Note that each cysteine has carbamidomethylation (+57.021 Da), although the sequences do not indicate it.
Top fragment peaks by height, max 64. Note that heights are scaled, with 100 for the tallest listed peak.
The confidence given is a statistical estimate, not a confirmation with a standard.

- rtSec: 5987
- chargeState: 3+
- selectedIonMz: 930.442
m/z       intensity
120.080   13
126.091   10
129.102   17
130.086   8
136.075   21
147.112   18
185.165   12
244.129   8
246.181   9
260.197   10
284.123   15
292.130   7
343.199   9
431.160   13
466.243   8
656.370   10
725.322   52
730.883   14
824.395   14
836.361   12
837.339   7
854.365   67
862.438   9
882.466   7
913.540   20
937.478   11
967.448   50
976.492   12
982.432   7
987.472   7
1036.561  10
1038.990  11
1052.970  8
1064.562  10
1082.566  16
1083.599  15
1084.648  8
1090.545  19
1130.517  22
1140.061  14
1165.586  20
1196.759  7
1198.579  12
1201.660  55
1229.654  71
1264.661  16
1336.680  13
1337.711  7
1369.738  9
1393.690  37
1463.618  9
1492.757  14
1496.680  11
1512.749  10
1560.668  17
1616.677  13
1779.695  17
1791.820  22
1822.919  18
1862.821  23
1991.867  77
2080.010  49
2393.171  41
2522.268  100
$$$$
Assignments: y(3) +QYR at 466.243; y(6) +GSD at 725.322; y(7) +E at 854.365; y(8) +L at 967.448; y(9) +Y at 1130.517; y(12) +ADM(+15.99) at 1463.618; y(13) +P at 1560.668; b(6) at 656.370; b(8) +PE at 882.466; b(11) +LSF at 1229.654; b(14) +PAD at 1512.749; y(7)-H2O at 836.361; y(7)-NH3 at 837.339; b(10)-H2O at 1064.562; a(2) at 129.102; a(11) at 1201.660; PAD internal at 284.123; PADM(+15.99) internal at 431.160; immonium F at 120.080; immonium Y at 136.075
Possible peptides:
#1 GVLETRPELSFPADM(+15.99)YLEGSDQYR [0.90]
Mods: oxidation on M15
Monoisotopic mass: 2788.3014 Da
Explained intensity: 38%
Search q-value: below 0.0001
Neutral mass: 2788.304 Da
Order not shown by the fragments: G1-R6, P7-E8, L9-F11, A13-D14, G19-D21, Q22-R24

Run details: This one is from Staphylococcus aureus. Digestion of the proteins employed trypsin. The instrument in this experiment was Orbitrap Fusion Lumos.